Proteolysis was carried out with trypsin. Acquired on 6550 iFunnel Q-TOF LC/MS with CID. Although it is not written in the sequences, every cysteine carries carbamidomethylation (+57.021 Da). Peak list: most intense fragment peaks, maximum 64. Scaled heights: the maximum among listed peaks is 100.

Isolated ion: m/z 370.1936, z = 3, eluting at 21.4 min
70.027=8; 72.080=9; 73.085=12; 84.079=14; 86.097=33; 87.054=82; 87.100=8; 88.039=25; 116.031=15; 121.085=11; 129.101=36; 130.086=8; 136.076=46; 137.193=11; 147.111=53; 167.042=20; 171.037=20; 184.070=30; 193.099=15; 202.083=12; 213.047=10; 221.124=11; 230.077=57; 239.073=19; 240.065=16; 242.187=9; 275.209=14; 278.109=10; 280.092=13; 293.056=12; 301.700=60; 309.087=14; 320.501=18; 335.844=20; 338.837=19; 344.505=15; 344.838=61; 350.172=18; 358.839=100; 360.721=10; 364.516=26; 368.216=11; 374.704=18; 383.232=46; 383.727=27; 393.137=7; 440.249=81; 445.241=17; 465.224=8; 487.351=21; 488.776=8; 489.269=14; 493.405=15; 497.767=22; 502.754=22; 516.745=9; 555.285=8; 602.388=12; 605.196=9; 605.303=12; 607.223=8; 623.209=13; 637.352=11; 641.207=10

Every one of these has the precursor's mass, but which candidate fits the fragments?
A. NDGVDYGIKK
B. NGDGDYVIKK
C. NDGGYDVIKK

NDGGYDVIKK, choice C.

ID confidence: 0.99
Marked peaks: 87.054 = a(1) | 440.249 = y(8)(2+) | 301.700 = y(5)(2+) | 230.077 = b(2) | 147.111 = y(1) | 136.076 = imm Y | 383.232 = y(6)(2+) | 129.101 = y(1)-18 | 86.097 = imm L/I | 364.516 = parent-17(3+) | 88.039 = imm D | 497.767 = y(9)(2+) | 487.351 = y(4) | 275.209 = y(2) | 602.388 = y(5) | 202.083 = a(2) | 213.047 = b(2)-17 | 72.080 = imm V | 605.196 = b(6)-17 | 242.187 = int. IK | 87.100 = imm L/I 13C | 130.086 = y(1)-17